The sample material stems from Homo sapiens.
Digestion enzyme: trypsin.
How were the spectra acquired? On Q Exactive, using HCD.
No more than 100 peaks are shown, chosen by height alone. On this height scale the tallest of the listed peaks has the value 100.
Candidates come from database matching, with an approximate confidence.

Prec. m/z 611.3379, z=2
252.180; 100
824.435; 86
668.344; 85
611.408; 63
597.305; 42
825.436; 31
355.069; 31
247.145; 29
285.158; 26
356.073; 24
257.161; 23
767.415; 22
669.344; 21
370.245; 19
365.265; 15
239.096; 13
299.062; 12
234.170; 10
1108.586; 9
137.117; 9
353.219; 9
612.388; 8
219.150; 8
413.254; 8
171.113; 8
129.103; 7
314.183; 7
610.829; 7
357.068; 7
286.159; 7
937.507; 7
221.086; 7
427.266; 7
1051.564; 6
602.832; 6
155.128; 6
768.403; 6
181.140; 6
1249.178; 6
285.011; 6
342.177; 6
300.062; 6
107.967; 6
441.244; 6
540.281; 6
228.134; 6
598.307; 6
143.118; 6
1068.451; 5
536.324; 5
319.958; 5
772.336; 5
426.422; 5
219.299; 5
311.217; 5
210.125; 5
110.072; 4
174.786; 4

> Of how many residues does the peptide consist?
14 residues.

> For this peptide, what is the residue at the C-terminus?
R (arginine).

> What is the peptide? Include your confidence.
LGGGLGVAGGNSTR[Label:13C(6)] [99%]

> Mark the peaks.
824.435 y9+; 668.344 y7+; 597.305 y6+; 825.436 y9+ M+1; 285.158 b4+; 257.161 a4+; 767.415 y8+; 669.344 y7+ M+1; 1108.586 y13+; 171.113 b2+; 286.159 b4+ M+1; 937.507 y10+; 1051.564 y12+; 602.832 p-NH3++; 181.140 y1+; 540.281 y5+; 228.134 b3+; 598.307 y6+ M+1; 143.118 a2+; 536.324 b7-H2O+; 210.125 b3-H2O+